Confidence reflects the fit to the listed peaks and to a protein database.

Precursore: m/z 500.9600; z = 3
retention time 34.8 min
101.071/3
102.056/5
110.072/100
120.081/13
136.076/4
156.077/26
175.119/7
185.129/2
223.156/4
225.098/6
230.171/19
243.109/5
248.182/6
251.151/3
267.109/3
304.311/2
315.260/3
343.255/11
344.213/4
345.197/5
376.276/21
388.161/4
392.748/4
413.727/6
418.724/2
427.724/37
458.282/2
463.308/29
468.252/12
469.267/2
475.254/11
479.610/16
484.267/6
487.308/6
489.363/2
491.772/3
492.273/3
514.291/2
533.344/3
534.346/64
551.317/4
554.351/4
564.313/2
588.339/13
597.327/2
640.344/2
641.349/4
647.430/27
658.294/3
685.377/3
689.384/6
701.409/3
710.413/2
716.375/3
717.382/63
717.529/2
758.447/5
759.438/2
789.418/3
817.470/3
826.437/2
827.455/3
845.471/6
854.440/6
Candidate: [TMT6plex]-NMLEHLASK[TMT6plex] (high, 99%)
Chemical formula: C60[13C]8H115N15[15N]2O18S; Calculated monoisotopic mass: 1499.8536 Da; Precursor error: +3.1 ppm; Share of listed intensity explained: 67%; Backbone bonds with an ion: 8 of 8; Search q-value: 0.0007; Observed mass: 1499.858 Da; Specificity: one end was not made by the enzyme; Stretches of unproven order: none
Fragment assignments: immonium H = 110.072, y3 = 534.346, b4 = 717.382, b5^2 = 427.724, y2 = 463.308, y4 = 647.430, y1 = 376.276, intact tag = 230.171, b3 = 588.339, b2 = 475.254, a4 = 689.384, b5 = 854.440, b6^2 = 484.267, immonium E = 102.056, y5^2 = 392.748, b1 = 344.213, y2-H2O^2 = 223.156, int. HL = 251.151, int. EH = 267.109, int. LA = 185.129

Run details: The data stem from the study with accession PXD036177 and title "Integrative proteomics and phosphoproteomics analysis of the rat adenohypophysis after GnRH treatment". The sample comes from Rattus norvegicus. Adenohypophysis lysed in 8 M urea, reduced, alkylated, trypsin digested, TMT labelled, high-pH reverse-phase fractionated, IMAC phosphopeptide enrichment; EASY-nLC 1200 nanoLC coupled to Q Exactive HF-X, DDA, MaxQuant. Sample details: material: adenohypophysis; multiplexed conditions: negative control and GnRH (gonadorelin) treated. Protease: trypsin. The experiment used HCD for fragmentation.